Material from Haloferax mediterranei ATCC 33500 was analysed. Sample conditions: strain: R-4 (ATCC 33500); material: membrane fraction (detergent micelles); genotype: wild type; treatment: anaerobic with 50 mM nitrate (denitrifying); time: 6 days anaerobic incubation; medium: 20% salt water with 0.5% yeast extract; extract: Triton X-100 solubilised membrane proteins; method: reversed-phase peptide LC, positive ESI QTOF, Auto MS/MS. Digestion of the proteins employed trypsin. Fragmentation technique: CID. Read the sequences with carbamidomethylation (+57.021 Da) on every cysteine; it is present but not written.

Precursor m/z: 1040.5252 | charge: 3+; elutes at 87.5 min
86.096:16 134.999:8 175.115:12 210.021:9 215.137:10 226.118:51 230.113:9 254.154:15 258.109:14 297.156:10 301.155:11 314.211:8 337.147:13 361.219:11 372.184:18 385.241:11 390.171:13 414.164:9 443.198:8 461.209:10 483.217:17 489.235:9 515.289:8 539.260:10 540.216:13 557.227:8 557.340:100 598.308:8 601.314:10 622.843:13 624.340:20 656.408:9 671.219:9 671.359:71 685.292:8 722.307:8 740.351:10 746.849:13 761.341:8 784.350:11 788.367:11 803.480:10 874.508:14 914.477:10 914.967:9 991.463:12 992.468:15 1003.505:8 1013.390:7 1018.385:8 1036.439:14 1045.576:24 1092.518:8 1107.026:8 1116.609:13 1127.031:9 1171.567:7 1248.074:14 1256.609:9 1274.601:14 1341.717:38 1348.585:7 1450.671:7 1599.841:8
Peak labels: 361.22 is y3, 557.34 is y5, 656.41 is y6, 803.48 is y7, 874.51 is y8, 1045.58 is y11, 1116.61 is y12, 622.84 is y13²⁺, 1341.72 is y14, 671.36 is y14²⁺, 914.48 is y19²⁺, 991.46 is b9, 1092.52 is b10, 624.34 is b6-H2O, 215.14 is int(LT), 226.12 is int(PQ), 230.11 is int(TQ), 258.11 is int(QE), 297.16 is int(PQA), 385.24 is int(AVLT), 483.22 is int(QEPQ), 86.10 is immonium L/I
Leading candidate: EAVLTQSDFTSIGTAQEPQAGGGAFVPVSVR
Certainty: very likely, 90%
Mass error: -1.1 ppm | Matched intensity: 54% | Cleavages seen: 12 of 30 | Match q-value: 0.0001 | Species: Haloferax mediterranei | Measured neutral mass: 3118.554 Da